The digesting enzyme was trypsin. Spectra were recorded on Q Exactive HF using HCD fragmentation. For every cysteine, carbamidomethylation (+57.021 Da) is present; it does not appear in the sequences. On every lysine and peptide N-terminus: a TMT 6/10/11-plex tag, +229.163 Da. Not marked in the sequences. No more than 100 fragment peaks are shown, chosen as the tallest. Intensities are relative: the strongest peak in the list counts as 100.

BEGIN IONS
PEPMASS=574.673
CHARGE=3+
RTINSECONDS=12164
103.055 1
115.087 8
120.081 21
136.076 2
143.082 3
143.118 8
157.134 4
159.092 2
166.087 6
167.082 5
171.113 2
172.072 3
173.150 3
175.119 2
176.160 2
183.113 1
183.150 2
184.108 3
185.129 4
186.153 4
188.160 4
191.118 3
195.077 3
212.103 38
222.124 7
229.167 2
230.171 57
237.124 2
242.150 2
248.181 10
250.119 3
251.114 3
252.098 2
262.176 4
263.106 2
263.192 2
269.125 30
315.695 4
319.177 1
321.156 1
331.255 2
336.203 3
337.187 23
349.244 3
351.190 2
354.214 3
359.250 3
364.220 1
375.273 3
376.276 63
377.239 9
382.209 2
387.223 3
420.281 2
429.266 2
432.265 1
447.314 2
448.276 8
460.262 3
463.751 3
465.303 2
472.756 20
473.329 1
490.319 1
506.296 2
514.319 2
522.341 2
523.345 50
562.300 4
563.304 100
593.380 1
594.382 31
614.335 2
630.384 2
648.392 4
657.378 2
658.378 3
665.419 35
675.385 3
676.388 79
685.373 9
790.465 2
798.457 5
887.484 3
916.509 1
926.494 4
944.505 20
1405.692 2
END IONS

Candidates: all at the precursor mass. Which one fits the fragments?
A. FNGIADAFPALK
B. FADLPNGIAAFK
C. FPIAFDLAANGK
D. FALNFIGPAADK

Select B (FADLPNGIAAFK). b and y ions that find a matching peak: 2 for A, 11 for B, 2 for C and 3 for D.

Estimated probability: 99%
Explained peaks: 376.28 is y1+; 523.35 is y2+; 262.18 is y2++; 594.38 is y3+; 665.42 is y4+; 377.24 is b1+; 448.28 is b2+; 563.30 is b3+; 676.39 is b4+; 887.48 is b6+; 944.51 is b7+; 359.25 is y1-NH3+; 648.39 is y4-NH3+; 658.38 is b4-H2O+; 926.49 is b7-H2O+; 349.24 is a1+; 420.28 is a2+; 916.51 is a7+; 115.09 is int(AA-CO); 143.08 is int(AA); 143.12 is int(GI-CO); 157.13 is int(IA-CO); 171.11 is int(GI); 172.07 is int(NG); 184.11 is int(PN-CO); 185.13 is int(IA); 212.10 is int(PN); 242.15 is int(GIA); 269.13 is int(PNG); 382.21 is int(LPNG); 120.08 is immonium F; 230.17 is cleaved tag